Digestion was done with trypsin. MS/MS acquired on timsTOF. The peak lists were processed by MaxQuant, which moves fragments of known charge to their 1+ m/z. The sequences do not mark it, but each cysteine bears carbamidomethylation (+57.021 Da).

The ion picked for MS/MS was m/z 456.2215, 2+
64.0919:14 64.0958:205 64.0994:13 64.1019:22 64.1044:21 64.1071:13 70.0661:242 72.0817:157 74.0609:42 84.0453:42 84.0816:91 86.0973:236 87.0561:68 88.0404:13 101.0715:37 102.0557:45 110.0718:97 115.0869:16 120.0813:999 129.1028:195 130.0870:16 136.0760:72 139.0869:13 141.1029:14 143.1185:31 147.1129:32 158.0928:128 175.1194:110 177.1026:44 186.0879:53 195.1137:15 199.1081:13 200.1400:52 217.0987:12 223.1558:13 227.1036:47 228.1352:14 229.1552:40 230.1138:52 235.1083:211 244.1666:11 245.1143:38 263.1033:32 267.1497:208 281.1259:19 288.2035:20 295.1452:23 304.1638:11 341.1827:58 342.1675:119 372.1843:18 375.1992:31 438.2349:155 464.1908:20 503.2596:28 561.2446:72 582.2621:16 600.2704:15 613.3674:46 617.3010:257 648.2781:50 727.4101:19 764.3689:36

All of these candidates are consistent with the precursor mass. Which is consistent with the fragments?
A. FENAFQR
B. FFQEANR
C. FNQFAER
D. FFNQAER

D, that is, FFNQAER. Matched b and y fragment ions: 2 for A, 4 for B, 4 for C and 7 for D.

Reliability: confident, 99%
Peak annotations: 84.0453 [imm E-H2O], 87.0561 [imm N], 101.0715 [imm Q], 102.0557 [imm E], 120.0813 [imm F], 158.0928 [y1-NH3], 175.1194 [y1], 267.1497 [a2], 295.1452 [b2], 304.1638 [y2], 375.1992 [y3], 503.2596 [y4], 600.2704 [y5-NH3], 617.3010 [y5], 764.3689 [y6]